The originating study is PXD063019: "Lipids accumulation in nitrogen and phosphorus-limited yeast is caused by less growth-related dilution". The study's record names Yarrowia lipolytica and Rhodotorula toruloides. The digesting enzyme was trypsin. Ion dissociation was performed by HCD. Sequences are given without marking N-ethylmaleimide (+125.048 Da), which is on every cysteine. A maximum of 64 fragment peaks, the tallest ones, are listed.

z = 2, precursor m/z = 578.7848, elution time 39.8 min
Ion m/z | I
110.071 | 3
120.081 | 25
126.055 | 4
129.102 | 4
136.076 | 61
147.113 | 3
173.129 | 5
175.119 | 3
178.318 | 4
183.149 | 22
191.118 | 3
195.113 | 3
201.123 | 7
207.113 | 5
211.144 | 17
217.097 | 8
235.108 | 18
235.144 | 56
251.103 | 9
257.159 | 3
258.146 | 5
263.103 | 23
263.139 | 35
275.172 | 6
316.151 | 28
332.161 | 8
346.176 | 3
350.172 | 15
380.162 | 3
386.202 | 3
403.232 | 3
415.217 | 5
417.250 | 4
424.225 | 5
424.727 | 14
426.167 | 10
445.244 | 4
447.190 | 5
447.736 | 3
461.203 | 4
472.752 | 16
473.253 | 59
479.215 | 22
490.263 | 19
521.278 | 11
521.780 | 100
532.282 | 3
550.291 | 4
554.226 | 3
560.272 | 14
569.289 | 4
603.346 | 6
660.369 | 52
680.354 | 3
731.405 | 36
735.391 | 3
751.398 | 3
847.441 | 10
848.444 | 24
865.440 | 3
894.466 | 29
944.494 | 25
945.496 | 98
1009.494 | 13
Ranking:
1. FDYAGISQQK	99%
Molecular formula: C52H77N13O17; Precursor error: -0.9 ppm; Matched intensity: 32%; Cleavages seen: 9 of 9; Measured neutral mass: 1155.555 Da; Order taken from the database: none
Ions assigned: Imm-F at 120.081; y1-H2O at 129.102; Imm-Y at 136.076; y1 at 147.113; a2 at 235.108; y2-H2O at 257.159; y2-NH3 at 258.146; b2 at 263.103; y2 at 275.172; y3-NH3 at 386.202; y3 at 403.232; b3 at 426.167; y8++ at 447.736; y4 at 490.263; b5 at 554.226; y5 at 603.346; y6 at 660.369; y7 at 731.405; y8 at 894.466; y9 at 1009.494